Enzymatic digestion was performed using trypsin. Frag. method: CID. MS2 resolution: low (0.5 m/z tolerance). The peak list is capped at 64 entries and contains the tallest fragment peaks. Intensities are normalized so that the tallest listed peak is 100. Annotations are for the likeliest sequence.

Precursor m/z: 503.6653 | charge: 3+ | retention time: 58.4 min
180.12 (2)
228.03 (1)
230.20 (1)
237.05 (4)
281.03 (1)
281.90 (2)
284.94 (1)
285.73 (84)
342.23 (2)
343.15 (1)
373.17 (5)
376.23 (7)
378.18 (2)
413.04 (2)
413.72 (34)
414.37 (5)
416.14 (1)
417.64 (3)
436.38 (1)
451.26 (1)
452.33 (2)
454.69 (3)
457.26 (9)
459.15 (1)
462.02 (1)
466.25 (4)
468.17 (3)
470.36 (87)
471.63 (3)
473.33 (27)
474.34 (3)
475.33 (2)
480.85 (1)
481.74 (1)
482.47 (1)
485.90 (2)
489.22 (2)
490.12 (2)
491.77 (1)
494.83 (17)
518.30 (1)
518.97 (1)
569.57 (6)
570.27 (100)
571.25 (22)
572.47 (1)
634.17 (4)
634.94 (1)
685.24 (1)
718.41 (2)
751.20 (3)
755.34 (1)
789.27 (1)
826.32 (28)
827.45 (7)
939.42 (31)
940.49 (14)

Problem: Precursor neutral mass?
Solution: 1507.974 Da [(m/z − 1.00728) × 3].

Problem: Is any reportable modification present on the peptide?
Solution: Yes, it has a TMT 6/10/11-plex tag on the N-terminus and a TMT 6/10/11-plex tag on K10.

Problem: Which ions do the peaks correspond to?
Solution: y1 +K(+229.16) 376.23, y2 +P 473.33, y2(2+) 237.05, y3 +P 570.27, y3(2+) 285.73, b6 826.32, b6(2+) 413.72, b7 +L 939.42, b7(2+) 470.36, y2+i 474.34, y3+i 571.25, b6+i 827.45, b7+i 940.49

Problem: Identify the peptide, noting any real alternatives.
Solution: (+229.16)-VIIAEALPPK(+229.16) (confidence 0.99)

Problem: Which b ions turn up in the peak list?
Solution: b6 and b7.